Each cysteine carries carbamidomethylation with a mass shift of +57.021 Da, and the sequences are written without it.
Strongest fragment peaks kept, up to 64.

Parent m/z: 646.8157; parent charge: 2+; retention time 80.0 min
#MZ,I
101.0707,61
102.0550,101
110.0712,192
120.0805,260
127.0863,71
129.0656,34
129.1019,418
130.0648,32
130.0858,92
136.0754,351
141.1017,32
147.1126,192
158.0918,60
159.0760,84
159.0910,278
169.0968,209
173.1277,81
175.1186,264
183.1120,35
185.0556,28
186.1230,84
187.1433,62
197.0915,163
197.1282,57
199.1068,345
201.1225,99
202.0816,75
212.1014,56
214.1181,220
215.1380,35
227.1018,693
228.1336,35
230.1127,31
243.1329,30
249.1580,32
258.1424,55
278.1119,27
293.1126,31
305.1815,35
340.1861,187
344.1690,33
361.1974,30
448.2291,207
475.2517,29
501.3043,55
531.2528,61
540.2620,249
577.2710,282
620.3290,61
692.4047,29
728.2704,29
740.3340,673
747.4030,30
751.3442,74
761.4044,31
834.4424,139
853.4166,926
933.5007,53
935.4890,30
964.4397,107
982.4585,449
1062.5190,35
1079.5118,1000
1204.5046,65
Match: VNPELYESWR, probability 99%
Modifications: none; Formula: C59H85N15O18; Error: -2.2 ppm; Intensity explained: 69%; Species: Mytilus edulis; Observed mass: 1291.617 Da; Stretches of unproven order: V1-N2
Fragment annotation: y8+ at 1079.5118, y6+ at 853.4166, int. PE at 227.1018, y5+ at 740.3340, y7+ at 982.4585, immonium Y at 136.0754, int. PE-CO at 199.1068, y4+ at 577.2710, immonium W at 159.0910, y1+ at 175.1186, y8++ at 540.2620, b2+ at 214.1181, y3+ at 448.2291, int. PEL at 340.1861, b2-NH3+ at 197.0915, immonium E at 102.0550, a2+ at 186.1230, y8-H2O++ at 531.2528, y1-NH3+ at 158.0918, int. NP at 212.1014, int. EL-CO at 215.1380, y2-NH3+ at 344.1690, int. YE at 293.1126, int. EL at 243.1329, y2+ at 361.1974

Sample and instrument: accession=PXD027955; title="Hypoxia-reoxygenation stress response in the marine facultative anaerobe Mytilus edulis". Taxon: Mytilus edulis. Recorded for this sample: material: digestive gland mitochondria; extract: phosphoprotein enrichment; treatment: normoxic control. For digestion, trypsin was used. The instrument in this experiment was Q Exactive.